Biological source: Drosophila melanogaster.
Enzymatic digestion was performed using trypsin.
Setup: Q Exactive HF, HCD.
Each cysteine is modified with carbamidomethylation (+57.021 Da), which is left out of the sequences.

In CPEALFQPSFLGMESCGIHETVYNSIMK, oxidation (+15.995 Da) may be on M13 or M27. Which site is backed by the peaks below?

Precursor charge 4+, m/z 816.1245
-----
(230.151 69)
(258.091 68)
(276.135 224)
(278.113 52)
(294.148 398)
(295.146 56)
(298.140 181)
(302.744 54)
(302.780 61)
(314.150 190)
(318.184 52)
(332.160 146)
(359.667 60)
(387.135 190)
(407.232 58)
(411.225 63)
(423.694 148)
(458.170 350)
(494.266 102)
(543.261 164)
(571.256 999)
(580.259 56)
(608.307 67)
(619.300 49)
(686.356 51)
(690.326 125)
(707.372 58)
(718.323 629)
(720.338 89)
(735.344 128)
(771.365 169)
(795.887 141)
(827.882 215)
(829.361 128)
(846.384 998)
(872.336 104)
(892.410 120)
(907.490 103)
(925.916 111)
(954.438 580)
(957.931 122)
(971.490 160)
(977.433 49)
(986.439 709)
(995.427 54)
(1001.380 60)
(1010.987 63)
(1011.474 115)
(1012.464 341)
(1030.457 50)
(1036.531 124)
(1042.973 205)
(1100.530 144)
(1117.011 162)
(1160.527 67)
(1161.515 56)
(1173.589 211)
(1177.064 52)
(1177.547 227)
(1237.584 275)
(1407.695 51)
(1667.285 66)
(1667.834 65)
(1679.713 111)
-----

Evidence: y2 at 294.148, y14^2 at 827.882 and y10 at 1237.584. Fits M27. Does not fit M13. With the modification at M27, the peptide reads CPEALFQPSFLGMESCGIHETVYNSIM(+15.99)K.

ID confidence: 0.98
Matched peaks:
* 230.15 = y2-CH4SO
* 258.09 = b2
* 276.14 = int FQ
* 278.11 = int YN
* 294.15 = y2
* 298.14 = int PEA
* 314.15 = int PSF-H2O
* 318.18 = int FLG
* 332.16 = int PSF
* 387.14 = b3
* 407.23 = y3
* 411.23 = int PEAL
* 458.17 = b4
* 494.27 = y4
* 543.26 = a5
* 571.26 = b5
* 608.31 = y5
* 619.30 = y10^2
* 686.36 = int PEALFQ
* 690.33 = a6
* 707.37 = y6-CH4SO
* 718.32 = b6
* 771.37 = y6
* 795.89 = y14-CH4SO^2
* 827.88 = y14^2
* 829.36 = b7-NH3
* 846.38 = b7
* 892.41 = y15^2
* 907.49 = y8-CH4SO
* 954.44 = y17-CH4SO^2
* 957.93 = y16^2
* 971.49 = y8
* 977.43 = y17-H2O^2
* 986.44 = y17^2
* 1012.46 = b9-H2O
* 1030.46 = b9
* 1036.53 = y9-CH4SO
* 1042.97 = y18^2
* 1100.53 = y9
* 1160.53 = b10-NH3
* 1173.59 = y10-CH4SO
* 1177.55 = b10
* 1237.58 = y10
* 1407.70 = y12